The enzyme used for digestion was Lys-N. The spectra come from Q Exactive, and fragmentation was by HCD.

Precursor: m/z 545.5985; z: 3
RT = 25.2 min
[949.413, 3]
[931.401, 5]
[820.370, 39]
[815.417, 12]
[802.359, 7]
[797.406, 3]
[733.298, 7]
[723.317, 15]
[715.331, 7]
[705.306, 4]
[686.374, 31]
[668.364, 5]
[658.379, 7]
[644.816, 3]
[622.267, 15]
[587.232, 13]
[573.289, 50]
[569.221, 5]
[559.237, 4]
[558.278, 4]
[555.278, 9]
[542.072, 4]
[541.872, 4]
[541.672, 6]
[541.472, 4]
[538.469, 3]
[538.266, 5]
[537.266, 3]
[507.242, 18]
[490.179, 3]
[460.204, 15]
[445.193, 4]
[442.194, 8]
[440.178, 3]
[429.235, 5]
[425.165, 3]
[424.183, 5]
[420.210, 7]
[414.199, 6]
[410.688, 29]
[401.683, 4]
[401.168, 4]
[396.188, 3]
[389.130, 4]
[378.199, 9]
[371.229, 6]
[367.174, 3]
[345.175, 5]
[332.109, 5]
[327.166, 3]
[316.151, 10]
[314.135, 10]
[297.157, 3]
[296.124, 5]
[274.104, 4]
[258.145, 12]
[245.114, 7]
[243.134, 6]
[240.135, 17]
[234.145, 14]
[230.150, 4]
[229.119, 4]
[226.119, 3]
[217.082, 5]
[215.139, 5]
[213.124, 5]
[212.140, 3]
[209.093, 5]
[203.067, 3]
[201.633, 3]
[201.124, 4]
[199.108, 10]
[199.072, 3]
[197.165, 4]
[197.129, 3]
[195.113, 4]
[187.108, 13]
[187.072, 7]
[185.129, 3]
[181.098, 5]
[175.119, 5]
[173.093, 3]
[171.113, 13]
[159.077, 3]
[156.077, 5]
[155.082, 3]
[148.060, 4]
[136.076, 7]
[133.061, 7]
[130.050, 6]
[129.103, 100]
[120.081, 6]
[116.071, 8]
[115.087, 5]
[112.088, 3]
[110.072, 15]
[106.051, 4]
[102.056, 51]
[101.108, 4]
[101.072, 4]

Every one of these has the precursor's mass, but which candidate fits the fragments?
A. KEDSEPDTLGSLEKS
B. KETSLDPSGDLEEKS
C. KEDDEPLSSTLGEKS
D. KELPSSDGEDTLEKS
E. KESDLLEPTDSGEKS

It is E, KESDLLEPTDSGEKS. A count of matched b and y ions gives 5 for A, 3 for B, 5 for C, 4 for D and 16 for E.

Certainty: 99%
Ions assigned:
- 101.108: a1+
- 102.056: E immonium
- 106.051: y1+
- 173.093: b3++
- 230.150: a2+
- 234.145: y2+
- 240.135: b2-H2O+
- 258.145: b2+
- 274.104: int SGE
- 296.124: int PTD-H2O
- 314.135: int PTD
- 316.151: int SDL
- 327.166: b3-H2O+
- 332.109: int ESD
- 345.175: b3+
- 389.130: int DSGE
- 401.168: int PTDS
- 401.683: y8-H2O++
- 410.688: y8++
- 420.210: y4+
- 429.235: int SDLL
- 442.194: b4-H2O+
- 445.193: int ESDL
- 460.204: b4+
- 507.242: y5+
- 555.278: b5-H2O+
- 573.289: b5+
- 587.232: int PTDSGE
- 622.267: y6+
- 658.379: a6+
- 668.364: b6-H2O+
- 686.374: b6+
- 705.306: y7-H2O+
- 723.317: y7+
- 797.406: b7-H2O+
- 802.359: y8-H2O+
- 815.417: b7+
- 820.370: y8+
- 931.401: y9-H2O+
- 949.413: y9+